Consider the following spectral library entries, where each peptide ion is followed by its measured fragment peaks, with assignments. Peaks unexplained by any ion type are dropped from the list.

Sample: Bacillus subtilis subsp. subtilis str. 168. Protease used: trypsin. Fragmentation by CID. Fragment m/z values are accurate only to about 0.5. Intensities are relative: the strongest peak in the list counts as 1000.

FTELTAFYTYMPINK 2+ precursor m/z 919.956
[
378.3 <49> "b3"
471.3 <1000> "y4"
472.4 <141> "y4 isotope"
491.3 <42> "b4"
574.3 <82> "b5-H2O"
592.3 <60> "b5"
602.5 <347> "y5"
603.4 <55> "y5 isotope"
645.4 <199> "b6-H2O"
663.4 <65> "b6"
765.5 <296> "y6"
766.5 <116> "y6 isotope"
792.4 <183> "b7-H2O"
793.4 <43> "b7-H2O isotope"
810.5 <123> "b7"
848.6 <66> "y7-H2O"
866.4 <331> "y7"
867.5 <198> "y7 isotope"
955.7 <201> "b8-H2O"
956.5 <104> "b8-H2O isotope"
973.6 <104> "b8"
1029.6 <544> "y8"
1030.7 <245> "y8 isotope"
1056.7 <92> "b9-H2O"
1057.7 <55> "b9-H2O isotope"
1074.7 <108> "b9"
1176.7 <532> "y9"
1177.7 <238> "y9 isotope"
1219.8 <196> "b10-H2O"
1220.7 <127> "b10-H2O isotope"
1237.8 <143> "b10"
1238.7 <107> "b10 isotope"
1247.8 <311> "y10"
1248.7 <186> "y10 isotope"
1348.8 <254> "y11"
1349.9 <161> "y11 isotope"
1350.7 <385> "b11-H2O"
1351.7 <280> "b11-H2O isotope"
1368.6 <445> "b11"
1369.7 <298> "b11 isotope"
1461.9 <51> "y12"
1560.9 <50> "b13-H2O"
1578.9 <46> "b13"
1693.0 <35> "b14"
]
Probability: 99%